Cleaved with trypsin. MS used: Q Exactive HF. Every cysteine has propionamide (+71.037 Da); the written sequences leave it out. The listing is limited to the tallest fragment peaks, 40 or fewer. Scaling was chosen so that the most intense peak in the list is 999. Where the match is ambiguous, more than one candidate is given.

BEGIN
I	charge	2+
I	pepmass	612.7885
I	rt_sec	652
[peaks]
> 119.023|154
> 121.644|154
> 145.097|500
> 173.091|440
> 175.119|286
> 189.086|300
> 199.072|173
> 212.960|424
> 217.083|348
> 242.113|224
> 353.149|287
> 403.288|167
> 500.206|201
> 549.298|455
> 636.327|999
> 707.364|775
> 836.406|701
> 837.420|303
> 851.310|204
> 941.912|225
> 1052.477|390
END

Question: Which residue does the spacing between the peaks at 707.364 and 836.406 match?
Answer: The peaks are 129.042 apart, matching glutamate (E) with residue mass 129.043.

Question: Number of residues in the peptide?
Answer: Its length is 12 residues.

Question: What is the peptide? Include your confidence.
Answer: ATSEEASSTSVR
Confidence in the match: very strong, 99%

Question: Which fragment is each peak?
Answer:
mz,ion
145.097,a2
173.091,b2
175.119,y1
189.086,int TS
242.113,b3-H2O
549.298,y5
636.327,y6
707.364,y7
836.406,y8
1052.477,y10